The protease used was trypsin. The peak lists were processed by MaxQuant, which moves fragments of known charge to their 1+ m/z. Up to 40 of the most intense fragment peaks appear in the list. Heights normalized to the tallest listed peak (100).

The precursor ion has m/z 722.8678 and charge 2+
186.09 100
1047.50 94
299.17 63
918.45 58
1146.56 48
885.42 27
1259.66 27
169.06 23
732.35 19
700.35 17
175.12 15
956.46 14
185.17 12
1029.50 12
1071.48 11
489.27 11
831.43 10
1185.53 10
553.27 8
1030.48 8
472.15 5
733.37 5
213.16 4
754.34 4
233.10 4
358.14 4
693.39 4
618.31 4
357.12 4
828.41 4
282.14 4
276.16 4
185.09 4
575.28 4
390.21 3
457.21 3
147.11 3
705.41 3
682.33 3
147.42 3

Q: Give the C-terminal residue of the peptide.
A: K, that is, lysine.

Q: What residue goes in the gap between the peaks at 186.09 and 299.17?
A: Measured gap 113.08 versus residue mass 113.08: a match to leucine or isoleucine (L/I).

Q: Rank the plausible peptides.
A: GQLVESVNENVEK
Certainty: very strong

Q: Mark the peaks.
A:
147.11,y1
169.06,b2-NH3
185.17,LV-CO internal
186.09,b2
213.16,LV internal
276.16,y2
282.14,b3-NH3
299.17,b3
358.14,NEN internal
489.27,y4
618.31,y5
732.35,y6
831.43,y7
918.45,y8
956.46,b9
1047.50,y9
1146.56,y10
1259.66,y11

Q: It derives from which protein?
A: CAP-Gly domain-containing linker protein 1-like isoform X1 (LOC113491690, A0A7E5V8H7, Trichoplusia ni), residues 1044 to 1056.

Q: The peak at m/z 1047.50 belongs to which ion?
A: The peak at m/z 1047.50 is assigned to y9, which represents the last 9 residues (ESVNENVEK), charge 1+.

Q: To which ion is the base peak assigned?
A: It is b2 at m/z 186.09: the first 2 residues (GQ), charge 1+.